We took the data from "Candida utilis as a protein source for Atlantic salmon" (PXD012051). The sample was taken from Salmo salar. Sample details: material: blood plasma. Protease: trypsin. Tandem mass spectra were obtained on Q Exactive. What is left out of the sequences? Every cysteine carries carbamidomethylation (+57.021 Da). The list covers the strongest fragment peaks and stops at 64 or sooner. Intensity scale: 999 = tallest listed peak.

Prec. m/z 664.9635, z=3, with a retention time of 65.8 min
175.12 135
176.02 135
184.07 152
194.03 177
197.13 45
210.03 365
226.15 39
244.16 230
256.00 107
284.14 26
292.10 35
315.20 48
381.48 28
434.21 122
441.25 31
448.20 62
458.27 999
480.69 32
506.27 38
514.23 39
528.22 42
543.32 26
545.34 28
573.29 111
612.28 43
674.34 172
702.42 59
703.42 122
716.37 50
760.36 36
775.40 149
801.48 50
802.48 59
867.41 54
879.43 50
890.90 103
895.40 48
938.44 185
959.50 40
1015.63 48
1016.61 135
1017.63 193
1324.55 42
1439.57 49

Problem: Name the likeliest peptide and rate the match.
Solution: PDGDRAPWCYTTDPSVR
Assignment confidence: 0.99
Not ruled out: none close

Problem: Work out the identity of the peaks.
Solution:
y1: 175.12
y4: 458.27
y5: 573.29
y6: 674.34
y7: 775.40
y8: 938.44
y15^2+: 890.90
b6: 612.28
b8: 895.40
b8^2+: 448.20
b9^2+: 528.22
y4-NH3: 441.25
a8: 867.41
int. PW: 284.14

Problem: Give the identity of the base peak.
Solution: The identity of the m/z 458.27 peak is y4: the last 4 residues (PSVR), charge 1+.

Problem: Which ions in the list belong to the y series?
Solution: y1, y4, y5, y6, y7, y8 and y15.